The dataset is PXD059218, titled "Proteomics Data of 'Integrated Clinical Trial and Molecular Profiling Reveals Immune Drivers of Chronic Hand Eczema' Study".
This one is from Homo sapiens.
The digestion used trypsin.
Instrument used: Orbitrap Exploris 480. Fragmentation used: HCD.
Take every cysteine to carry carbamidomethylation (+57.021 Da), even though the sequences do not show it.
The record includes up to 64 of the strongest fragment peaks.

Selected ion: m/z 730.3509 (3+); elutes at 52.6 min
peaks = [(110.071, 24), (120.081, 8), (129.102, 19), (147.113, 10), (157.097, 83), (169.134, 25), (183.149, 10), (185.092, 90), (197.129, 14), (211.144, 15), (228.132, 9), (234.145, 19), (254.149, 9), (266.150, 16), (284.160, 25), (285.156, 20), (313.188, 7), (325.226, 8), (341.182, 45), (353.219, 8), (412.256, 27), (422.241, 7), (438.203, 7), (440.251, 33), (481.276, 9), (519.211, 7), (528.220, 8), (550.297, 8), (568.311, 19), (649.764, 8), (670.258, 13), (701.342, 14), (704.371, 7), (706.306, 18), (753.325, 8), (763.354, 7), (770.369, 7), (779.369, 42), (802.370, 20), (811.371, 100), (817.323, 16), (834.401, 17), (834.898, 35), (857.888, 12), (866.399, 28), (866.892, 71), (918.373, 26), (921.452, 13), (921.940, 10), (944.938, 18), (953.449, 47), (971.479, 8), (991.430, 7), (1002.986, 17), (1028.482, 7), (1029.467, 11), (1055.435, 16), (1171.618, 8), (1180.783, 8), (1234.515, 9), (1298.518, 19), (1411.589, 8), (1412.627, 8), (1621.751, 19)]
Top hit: unidentified